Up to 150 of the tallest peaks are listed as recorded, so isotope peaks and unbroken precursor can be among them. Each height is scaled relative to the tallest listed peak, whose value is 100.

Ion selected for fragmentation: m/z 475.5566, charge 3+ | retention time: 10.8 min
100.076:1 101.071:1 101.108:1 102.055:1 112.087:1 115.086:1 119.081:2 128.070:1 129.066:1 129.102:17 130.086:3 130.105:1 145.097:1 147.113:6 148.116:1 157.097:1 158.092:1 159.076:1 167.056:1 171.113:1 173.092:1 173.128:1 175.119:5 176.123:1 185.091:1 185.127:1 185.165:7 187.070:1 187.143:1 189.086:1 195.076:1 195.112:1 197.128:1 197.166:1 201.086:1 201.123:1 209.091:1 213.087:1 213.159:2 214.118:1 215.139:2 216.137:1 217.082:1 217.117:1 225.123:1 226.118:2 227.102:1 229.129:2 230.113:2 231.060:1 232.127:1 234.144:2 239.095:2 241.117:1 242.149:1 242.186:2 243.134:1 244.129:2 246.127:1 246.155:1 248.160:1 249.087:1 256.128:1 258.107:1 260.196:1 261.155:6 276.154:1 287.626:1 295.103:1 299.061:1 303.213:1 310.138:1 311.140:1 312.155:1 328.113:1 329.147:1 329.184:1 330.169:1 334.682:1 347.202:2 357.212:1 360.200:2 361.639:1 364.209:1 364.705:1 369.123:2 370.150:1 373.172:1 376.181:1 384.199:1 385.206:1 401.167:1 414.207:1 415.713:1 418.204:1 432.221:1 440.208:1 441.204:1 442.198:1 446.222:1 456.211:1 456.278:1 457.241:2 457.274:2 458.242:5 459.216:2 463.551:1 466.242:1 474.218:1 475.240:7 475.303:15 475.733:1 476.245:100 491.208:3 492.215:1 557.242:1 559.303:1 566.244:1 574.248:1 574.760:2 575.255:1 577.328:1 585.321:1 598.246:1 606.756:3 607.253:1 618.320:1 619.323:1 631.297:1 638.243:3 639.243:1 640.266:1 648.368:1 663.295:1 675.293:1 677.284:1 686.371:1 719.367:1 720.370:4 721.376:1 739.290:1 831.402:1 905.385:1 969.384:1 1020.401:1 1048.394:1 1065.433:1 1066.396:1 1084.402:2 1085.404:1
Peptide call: VLKDETTM(+15.99)DDNK, probability 99%
Modified residues: oxidation on M8; Elemental formula: C57H97N15O25S; Calculated monoisotopic mass: 1423.6501 Da; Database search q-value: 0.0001; Measured neutral mass: 1423.648 Da
Peaks accounted for:
- 101.108: Imm-K
- 102.055: Imm-E
- 129.102: y1-H2O
- 130.086: y1-NH3
- 130.105: y1-H2O iso1
- 147.113: y1
- 148.116: y1 iso1
- 185.165: a2
- 213.159: b2
- 244.129: y2-NH3
- 261.155: y2
- 334.682: b6-H2O^2
- 357.212: int. LKD
- 361.639: y6-NH3^2
- 370.150: y6^2
- 373.172: int. KDE
- 376.181: y3
- 456.278: b4
- 459.216: b8-NH3^2
- 474.218: int. KDET
- 491.208: y4
- 492.215: y4 iso1
- 574.248: b10-NH3^2
- 585.321: b5
- 598.246: y10-NH3^2
- 606.756: y10^2
- 607.253: y10^2 iso1
- 631.297: y11-CH4SO^2
- 638.243: y5
- 639.243: y5 iso1
- 663.295: y11^2
- 675.293: y6-CH4SO
- 686.371: b6
- 739.290: y6
- 905.385: y8-CH4SO
- 969.384: y8
- 1066.396: y9-H2O
- 1084.402: y9
- 1085.404: y9 iso1

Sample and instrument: The sample under study is from Marchantia polymorpha. Recorded for this sample: run type: fraction series; material: thallus with rhizoids; pooled conditions: Tak-1, Tak-2, Mpfer-1, Mpmri-1; extract: strong cation exchange fractionation; fraction: SCX fraction 5. Proteolysis: trypsin. These are HCD spectra acquired on Q Exactive Plus.